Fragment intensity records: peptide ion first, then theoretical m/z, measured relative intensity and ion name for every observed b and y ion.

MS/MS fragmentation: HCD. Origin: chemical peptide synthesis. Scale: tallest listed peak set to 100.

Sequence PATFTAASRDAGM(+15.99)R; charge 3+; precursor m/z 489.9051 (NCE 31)
685.828; 73 <y13²⁺>
660.335; 3 <b7>
650.309; 100 <y12²⁺>
599.785; 32 <y11²⁺>
526.251; 30 <y10²⁺>
475.727; 9 <y9²⁺>
450.213; 7 <y4>
440.209; 5 <y8²⁺>
417.213; 2 <b4>
270.145; 15 <b3>
175.119; 8 <y1>
169.097; 44 <b2>

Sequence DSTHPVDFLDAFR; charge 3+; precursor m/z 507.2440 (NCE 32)
1079.552; 7 <y9>
1012.473; 1 <b9>
899.389; 33 <b8>
883.431; 2 <y7>
768.404; 4 <y6>
752.321; 35 <b7>
637.294; 6 <b6>
621.336; 19 <y5>
540.280; 1 <y9²⁺>
538.226; 2 <b5>
508.251; 100 <y4>
441.173; 16 <b4>
393.224; 35 <y3>
376.664; 1 <b7²⁺>
322.187; 8 <y2>
311.171; 1 <y5²⁺>
203.066; 2 <b2>
175.119; 12 <y1>

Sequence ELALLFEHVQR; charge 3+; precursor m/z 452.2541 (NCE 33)
928.500; 17 <y7>
815.416; 46 <y6>
668.347; 43 <y5>
613.356; 2 <y10²⁺>
556.814; 25 <y9²⁺>
539.305; 43 <y4>
521.296; 27 <y8²⁺>
464.754; 100 <y7²⁺>
408.212; 77 <y6²⁺>
402.246; 21 <y3>
334.677; 15 <y5²⁺>
314.171; 4 <b3>
303.178; 15 <y2>
270.156; 32 <y4²⁺>
243.134; 10 <b2>
175.119; 15 <y1>

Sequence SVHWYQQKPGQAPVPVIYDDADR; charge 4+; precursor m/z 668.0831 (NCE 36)
1410.691; 3 <b12>
1097.558; 4 <b19²⁺>
1063.505; 34 <y9>
1057.521; 9 <b8>
966.453; 21 <y8>
929.426; 21 <b7>
901.970; 3 <b16²⁺>
867.384; 73 <y7>
852.436; 3 <b15²⁺>
803.910; 27 <b14²⁺>
801.368; 14 <b6>
754.300; 100 <y6>
705.849; 31 <b12²⁺>
673.309; 16 <b5>
670.331; 6 <b11²⁺>
606.301; 2 <b10²⁺>
591.237; 53 <y5>
577.791; 3 <b9²⁺>
532.256; 10 <y9²⁺>
510.246; 24 <b4>
476.210; 45 <y4>
470.902; 3 <b12³⁺>
377.654; 3 <y6²⁺>
361.183; 43 <y3>
324.167; 54 <b3>
290.146; 3 <y2>
175.119; 39 <y1>

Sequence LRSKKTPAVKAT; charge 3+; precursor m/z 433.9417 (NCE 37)
981.620; 8 <b9>
882.552; 7 <b8>
714.462; 13 <b6>
613.414; 100 <b5>
586.356; 43 <y6>
555.361; 8 <b10²⁺>
491.314; 18 <b9²⁺>
489.303; 24 <y5>
485.319; 83 <b4>
441.780; 11 <b8²⁺>
418.266; 20 <y4>
357.735; 33 <b6²⁺>
357.224; 13 <b3>
319.198; 44 <y3>
307.211; 71 <b5²⁺>
293.682; 63 <y6²⁺>
270.192; 19 <b2>
191.103; 15 <y2>
120.066; 91 <y1>

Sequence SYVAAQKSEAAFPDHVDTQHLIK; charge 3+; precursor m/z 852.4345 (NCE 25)
1465.696; 9 <b14>
1302.680; 43 <y11>
1253.616; 35 <b12>
1205.627; 23 <y10>
1205.095; 12 <b22²⁺>
1153.100; 11 <y21²⁺>
1148.553; 49 <b21²⁺>
1106.548; 10 <b11>
1103.566; 51 <y20²⁺>
1068.048; 39 <y19²⁺>
1032.529; 34 <y18²⁺>
1023.482; 11 <b19²⁺>
968.500; 46 <y17²⁺>
953.541; 15 <y8>
908.929; 23 <b17²⁺>
904.452; 49 <y16²⁺>
854.473; 36 <y7>
851.415; 28 <b16²⁺>
801.881; 28 <b15²⁺>
796.415; 12 <y14²⁺>
725.378; 37 <y12²⁺>
651.844; 100 <y11²⁺>
545.804; 46 <y9²⁺>
492.245; 12 <b5>
421.208; 15 <b4>
350.171; 26 <b3>
260.197; 25 <y2>
251.103; 44 <b2>
147.113; 12 <y1>

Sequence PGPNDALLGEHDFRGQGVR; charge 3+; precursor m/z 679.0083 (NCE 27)
1216.559; 15 <b12>
1101.532; 2 <b11>
969.482; 71 <y18²⁺>
964.473; 3 <b10>
940.972; 38 <y17²⁺>
930.953; 3 <b18²⁺>
892.445; 33 <y16²⁺>
881.419; 2 <b17²⁺>
835.431; 41 <b9>
835.424; 41 <y15²⁺>
819.458; 7 <y7>
778.409; 78 <b8>
777.910; 100 <y14²⁺>
760.368; 1 <b14²⁺>
742.392; 54 <y13²⁺>
685.850; 57 <y12²⁺>
665.325; 7 <b7>
629.308; 60 <y11²⁺>
600.797; 4 <y10²⁺>
552.241; 4 <b6>
536.276; 23 <y9²⁺>
516.289; 3 <y5>
481.204; 29 <b5>
467.746; 4 <y8²⁺>
410.233; 69 <y7²⁺>
366.177; 6 <b4>
252.134; 1 <b3>
175.119; 9 <y1>
155.081; 14 <b2>

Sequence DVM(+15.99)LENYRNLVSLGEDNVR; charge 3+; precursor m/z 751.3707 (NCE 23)
1450.699; 2 <b12>
1363.667; 4 <b11>
1264.599; 8 <b10>
1151.515; 6 <b9>
1039.497; 1 <b18²⁺>
1037.472; 2 <b8>
1019.505; 16 <y17²⁺>
988.506; 17 <y9>
945.987; 20 <y16²⁺>
889.445; 100 <y15²⁺>
889.437; 100 <y8>
824.924; 13 <y14²⁺>
810.906; 4 <b14²⁺>
802.405; 18 <y7>
782.395; 2 <b13²⁺>
767.902; 5 <y13²⁺>
725.853; 14 <b12²⁺>
689.321; 85 <y6>
686.371; 5 <y12²⁺>
682.337; 24 <b11²⁺>
632.803; 56 <b10²⁺>
632.300; 14 <y5>
604.265; 5 <b5>
576.261; 20 <b9²⁺>
519.240; 2 <b8²⁺>
503.257; 5 <y4>
494.757; 4 <y9²⁺>
475.222; 5 <b4>
445.222; 6 <y8²⁺>
401.706; 4 <y7²⁺>
388.230; 3 <y3>
362.138; 14 <b3>
345.164; 1 <y6²⁺>
215.103; 5 <b2>
175.119; 2 <y1>

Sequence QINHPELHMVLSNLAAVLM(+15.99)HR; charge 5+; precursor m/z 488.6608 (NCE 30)
813.925; 8 <b14²⁺>
813.440; 42 <y7>
757.383; 12 <b13²⁺>
742.403; 56 <y6>
671.366; 47 <y5>
600.303; 13 <b10²⁺>
572.297; 100 <y4>
564.303; 11 <y10²⁺>
550.769; 10 <b9²⁺>
493.252; 10 <b4>
485.249; 36 <b8²⁺>
459.213; 50 <y3>
407.224; 45 <y7²⁺>
371.705; 47 <y6²⁺>
336.187; 50 <y5²⁺>
312.178; 29 <y2>
286.652; 29 <y4²⁺>
175.119; 31 <y1>

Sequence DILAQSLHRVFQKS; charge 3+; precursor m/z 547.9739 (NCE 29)
1229.675; 1 <y10>
1101.616; 1 <y9>
1014.584; 1 <y8>
901.500; 2 <y7>
768.936; 3 <b13²⁺>
764.441; 2 <y6>
707.402; 100 <y12²⁺>
704.888; 2 <b12²⁺>
650.860; 60 <y11²⁺>
640.859; 1 <b11²⁺>
615.341; 17 <y10²⁺>
608.340; 1 <y5>
567.325; 1 <b10²⁺>
551.312; 9 <y9²⁺>
517.791; 1 <b9²⁺>
509.272; 1 <y4>
507.796; 2 <y8²⁺>
451.254; 2 <y7²⁺>
413.239; 2 <b4>
382.724; 1 <y6²⁺>
362.203; 1 <y3>
342.202; 7 <b3>
234.145; 4 <y2>
229.118; 29 <b2>
106.050; 3 <y1>

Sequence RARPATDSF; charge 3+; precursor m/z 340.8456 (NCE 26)
428.225; 47 <b8²⁺>
384.709; 100 <b7²⁺>
327.196; 5 <b6²⁺>
276.672; 2 <b5²⁺>
253.118; 2 <y2>
166.086; 22 <y1>

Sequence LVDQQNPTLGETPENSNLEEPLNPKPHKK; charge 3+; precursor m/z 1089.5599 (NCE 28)
1971.029; 6 <y17>
1744.934; 4 <y15>
1630.891; 3 <y14>
1527.760; 8 <y27²⁺>
1429.816; 4 <y12>
1406.217; 4 <y25²⁺>
1342.188; 25 <y24²⁺>
1316.732; 11 <y11>
1285.167; 100 <y23²⁺>
1236.640; 8 <y22²⁺>
1187.690; 14 <y10>
1186.116; 14 <y21²⁺>
1129.574; 52 <y20²⁺>
1101.063; 8 <y19²⁺>
1058.647; 33 <y9>
1036.542; 27 <y18²⁺>
986.018; 40 <y17²⁺>
872.971; 5 <y15²⁺>
848.510; 9 <y7>
734.467; 33 <y6>
698.347; 21 <b6>
584.304; 17 <b5>
529.827; 15 <y9²⁺>
509.319; 38 <y4>
456.245; 15 <b4>
412.267; 3 <y3>
328.187; 11 <b3>
275.208; 6 <y2>
213.160; 25 <b2>
147.113; 3 <y1>

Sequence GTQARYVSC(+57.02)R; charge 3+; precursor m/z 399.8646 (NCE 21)
684.313; 2 <y5>
677.337; 2 <b6>
521.250; 17 <y4>
520.259; 100 <y8²⁺>
514.273; 1 <b5>
512.237; 8 <b9²⁺>
456.229; 37 <y7²⁺>
422.182; 17 <y3>
420.711; 5 <y6²⁺>
335.150; 1 <y2>
287.135; 1 <b3>
257.640; 1 <b5²⁺>
211.594; 2 <y3²⁺>
175.119; 1 <y1>
159.076; 10 <b2>

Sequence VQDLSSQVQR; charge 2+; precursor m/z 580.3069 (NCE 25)
1060.538; 2 <y9>
985.495; 1 <b9>
932.480; 100 <y8>
857.436; 2 <b8>
817.453; 20 <y7>
758.368; 1 <b7>
704.369; 51 <y6>
630.309; 1 <b6>
617.337; 21 <y5>
543.277; 3 <b5>
530.773; 17 <y9²⁺>
530.305; 6 <y4>
466.743; 1 <y8²⁺>
456.245; 9 <b4>
409.230; 1 <y7²⁺>
402.246; 7 <y3>
352.688; 1 <y6²⁺>
343.161; 38 <b3>
309.172; 1 <y5²⁺>
303.178; 9 <y2>
228.134; 61 <b2>
175.119; 7 <y1>